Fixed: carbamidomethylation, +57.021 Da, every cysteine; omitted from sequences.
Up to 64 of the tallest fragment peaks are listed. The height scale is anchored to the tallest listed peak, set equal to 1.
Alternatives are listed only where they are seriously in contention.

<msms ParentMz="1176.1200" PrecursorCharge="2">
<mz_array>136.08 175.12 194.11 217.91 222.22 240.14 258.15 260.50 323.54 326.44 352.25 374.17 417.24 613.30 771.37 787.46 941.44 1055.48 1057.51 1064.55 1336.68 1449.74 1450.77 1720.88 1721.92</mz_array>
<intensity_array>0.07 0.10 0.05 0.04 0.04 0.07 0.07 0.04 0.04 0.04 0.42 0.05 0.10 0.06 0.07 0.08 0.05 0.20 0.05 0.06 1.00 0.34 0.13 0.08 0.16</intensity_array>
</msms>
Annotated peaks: 175.12 is y1 +R; 417.24 is y3 +IE; 787.46 is y7; 1336.68 is y12; 1449.74 is y13 +L; 258.15 is b3 +ASV; 240.14 is b3-H2O; 613.30 is b6-H2O; 771.37 is b8-H2O; 374.17 is int(MEL); 136.08 is imm. Y
Peptide matches:
* ASVMELGTLLGNTNYLGSIIER [90%]
Chemical formula: C102H171N27O34S | Monoisotopic mass: 2350.2202 Da | Intensity explained: 59% | Backbone bonds with an ion: 6 of 21 | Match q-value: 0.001 | Source protein: Dynein heavy chain, putative (Tb03.27F10.490, Q57WX6) | Taxon: Trypanosoma brucei | Precursor neutral mass: 2350.225 Da | Residues whose order the peaks leave open: A1-V3, M4-L9, G11-Y15, L16-I19, I20-E21

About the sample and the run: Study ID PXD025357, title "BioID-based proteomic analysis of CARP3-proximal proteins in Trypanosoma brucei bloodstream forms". Material from Trypanosoma brucei was analysed. Protease: trypsin. The peptides were measured on Q Exactive. Processing: isotope clusters collapsed and converted to charge 1; other peaks left as measured.